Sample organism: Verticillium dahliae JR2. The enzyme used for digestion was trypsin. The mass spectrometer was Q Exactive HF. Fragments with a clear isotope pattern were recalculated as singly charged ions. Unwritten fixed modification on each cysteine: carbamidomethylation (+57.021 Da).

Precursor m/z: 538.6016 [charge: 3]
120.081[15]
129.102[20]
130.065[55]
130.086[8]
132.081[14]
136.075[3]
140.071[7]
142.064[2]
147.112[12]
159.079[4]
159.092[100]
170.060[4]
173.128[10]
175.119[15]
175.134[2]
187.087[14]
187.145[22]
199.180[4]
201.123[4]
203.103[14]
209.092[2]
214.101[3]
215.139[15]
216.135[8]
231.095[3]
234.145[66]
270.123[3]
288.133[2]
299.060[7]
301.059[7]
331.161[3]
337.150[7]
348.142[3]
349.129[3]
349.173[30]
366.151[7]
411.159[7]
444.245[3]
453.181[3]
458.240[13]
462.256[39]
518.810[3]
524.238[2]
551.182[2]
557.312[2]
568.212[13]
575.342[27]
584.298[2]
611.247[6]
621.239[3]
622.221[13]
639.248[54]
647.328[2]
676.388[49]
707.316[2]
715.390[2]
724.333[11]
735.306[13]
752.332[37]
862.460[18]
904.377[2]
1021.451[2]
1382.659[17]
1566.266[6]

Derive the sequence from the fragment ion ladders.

Neutral mass 1612.783 Da (precursor m/z 538.6016, 3+).

In the y series, reading runs from the C-terminus and begins at water plus a proton (19.018):
y1 147.112: +128.094 = K
y2 234.145: +87.033 = S
y3 349.173: +115.028 = D
y4 462.256: +113.083 = L/I
y5 575.342: +113.086 = L/I
y6 676.388: +101.046 = T
y7 862.460: +186.072 = W
MH+ - last y ion: 751.33 = an open gap

Take a proton (1.007) as the start and read the b series from the N-terminus:
b ion 366.151: +365.144 = an open gap
b ion 453.181: +87.030 = S
b ion 568.212: +115.031 = D
b ion 639.248: +71.036 = A
b ion 752.332: +113.084 = L/I

The steps fix (365.144 Da)SDALWTLLDSK, where a mass stands for residues that they leave open. Read L as L or I.

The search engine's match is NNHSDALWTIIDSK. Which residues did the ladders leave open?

- NNH: calculated 365.145, observed 365.144
Peptide mass: 1612.785 Da (calculated).

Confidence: 0.99
Peak labels: y1-18 at 129.102, y1-17 at 130.086, y1 at 147.112, imm W at 159.092, int. TI-28 at 187.145, int. TI at 215.139, y2-18 at 216.135, y2 at 234.145, int. WT-18 at 270.123, int. WT at 288.133, y3-18 at 331.161, b3-18 at 348.142, b3-17 at 349.129, y3 at 349.173, b3 at 366.151, y4-18 at 444.245, b4 at 453.181, y4 at 462.256, b5-17 at 551.182, b5 at 568.212, y5 at 575.342, b6-18 at 621.239, b6-17 at 622.221, b6 at 639.248, y6 at 676.388, a7 at 724.333, b7-17 at 735.306, b7 at 752.332, y7 at 862.460, b9-18 at 1021.451